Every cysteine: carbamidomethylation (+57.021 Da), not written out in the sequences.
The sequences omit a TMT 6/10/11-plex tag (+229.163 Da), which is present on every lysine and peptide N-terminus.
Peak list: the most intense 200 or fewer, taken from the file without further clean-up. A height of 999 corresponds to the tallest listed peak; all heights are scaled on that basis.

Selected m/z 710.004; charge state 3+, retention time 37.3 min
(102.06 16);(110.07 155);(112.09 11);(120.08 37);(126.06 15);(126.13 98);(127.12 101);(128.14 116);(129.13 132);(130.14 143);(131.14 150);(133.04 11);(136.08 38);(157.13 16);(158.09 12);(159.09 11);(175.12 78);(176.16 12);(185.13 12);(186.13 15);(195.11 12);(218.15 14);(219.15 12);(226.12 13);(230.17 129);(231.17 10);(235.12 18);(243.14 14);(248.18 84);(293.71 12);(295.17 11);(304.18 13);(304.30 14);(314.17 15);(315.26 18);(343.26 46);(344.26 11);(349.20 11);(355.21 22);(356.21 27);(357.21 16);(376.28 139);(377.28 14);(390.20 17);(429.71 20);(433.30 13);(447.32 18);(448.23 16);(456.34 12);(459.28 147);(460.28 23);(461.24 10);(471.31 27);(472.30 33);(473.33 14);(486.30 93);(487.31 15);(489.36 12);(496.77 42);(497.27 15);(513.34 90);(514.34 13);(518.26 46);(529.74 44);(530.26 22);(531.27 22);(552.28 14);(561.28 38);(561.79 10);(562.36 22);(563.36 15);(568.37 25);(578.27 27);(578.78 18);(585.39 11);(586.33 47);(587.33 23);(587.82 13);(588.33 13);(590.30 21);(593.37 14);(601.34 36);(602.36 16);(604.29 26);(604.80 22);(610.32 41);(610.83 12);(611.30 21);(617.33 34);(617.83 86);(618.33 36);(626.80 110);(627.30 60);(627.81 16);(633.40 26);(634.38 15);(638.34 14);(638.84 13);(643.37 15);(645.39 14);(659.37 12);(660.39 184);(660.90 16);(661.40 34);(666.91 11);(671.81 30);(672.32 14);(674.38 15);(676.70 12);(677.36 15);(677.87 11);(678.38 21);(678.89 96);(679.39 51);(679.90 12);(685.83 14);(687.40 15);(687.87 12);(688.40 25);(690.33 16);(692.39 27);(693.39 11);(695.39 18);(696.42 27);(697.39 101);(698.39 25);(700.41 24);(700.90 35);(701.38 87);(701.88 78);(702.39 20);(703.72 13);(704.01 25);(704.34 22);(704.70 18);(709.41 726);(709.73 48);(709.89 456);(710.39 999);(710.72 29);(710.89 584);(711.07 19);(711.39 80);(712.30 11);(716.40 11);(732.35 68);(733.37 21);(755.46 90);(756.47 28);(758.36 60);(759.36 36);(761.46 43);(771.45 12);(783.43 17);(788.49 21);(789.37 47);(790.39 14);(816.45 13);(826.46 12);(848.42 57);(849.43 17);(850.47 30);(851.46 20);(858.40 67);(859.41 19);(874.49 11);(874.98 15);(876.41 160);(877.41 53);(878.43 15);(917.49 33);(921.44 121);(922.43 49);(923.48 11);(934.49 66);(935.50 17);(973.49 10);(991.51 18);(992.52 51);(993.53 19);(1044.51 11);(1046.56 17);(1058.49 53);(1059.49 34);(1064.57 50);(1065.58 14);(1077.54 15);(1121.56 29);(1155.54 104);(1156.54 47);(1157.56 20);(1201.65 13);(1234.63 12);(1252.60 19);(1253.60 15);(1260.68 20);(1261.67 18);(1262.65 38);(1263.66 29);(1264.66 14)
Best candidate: CQVN(+0.98)GSPPHYFYWSR (almost certain, 99%)
PTMs: deamidation on N4
Molecular formula: C95[13C]4H135N24[15N]O26S
Monoisotopic mass: 2126.9835 Da
Matched intensity: 28%
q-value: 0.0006
Protein match: Heparan sulfate proteoglycan 2 (Hspg2, F1LTJ5)
Protein positions: 1713-1727
Neutral mass: 2126.990 Da
Order not fixed by the main ion series: W13-S14
Marked peaks:
- 110.07: imm H
- 112.09: imm R-NH3
- 120.08: imm F
- 126.13: tag reporter
- 127.12: tag reporter
- 128.14: tag reporter
- 129.13: tag reporter
- 130.14: tag reporter
- 131.14: tag reporter
- 133.04: imm C(cam)
- 136.08: imm Y
- 158.09: y1-NH3
- 159.09: imm W
- 175.12: y1
- 230.17: whole tag
- 231.17: whole tag isotope
- 390.20: b1
- 448.23: y3
- 518.26: b2
- 529.74: y7++
- 578.27: y8++
- 604.29: b9++
- 611.30: y4
- 617.33: b3
- 626.80: y9++
- 627.30: y9++ isotope
- 685.83: b10++
- 704.01: precursor-H2O+++
- 704.34: precursor-H2O+++ isotope
- 732.35: b4
- 758.36: y5
- 759.36: y5 isotope
- 789.37: b5
- 848.42: a6
- 849.43: a6 isotope
- 858.40: b6-H2O
- 859.41: b6-H2O isotope
- 876.41: b6
- 877.41: b6 isotope
- 921.44: y6
- 1058.49: y7
- 1059.49: y7 isotope
- 1155.54: y8
- 1156.54: y8 isotope
- 1252.60: y9
- 1253.60: y9 isotope

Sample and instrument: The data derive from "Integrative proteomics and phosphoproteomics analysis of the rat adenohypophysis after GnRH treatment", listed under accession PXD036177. The sample originates from Rattus norvegicus. Sample conditions: material: adenohypophysis; multiplexed conditions: negative control and GnRH (gonadorelin) treated. The proteins underwent trypsin digestion. MS2 spectra: HCD, acquired on Q Exactive HF.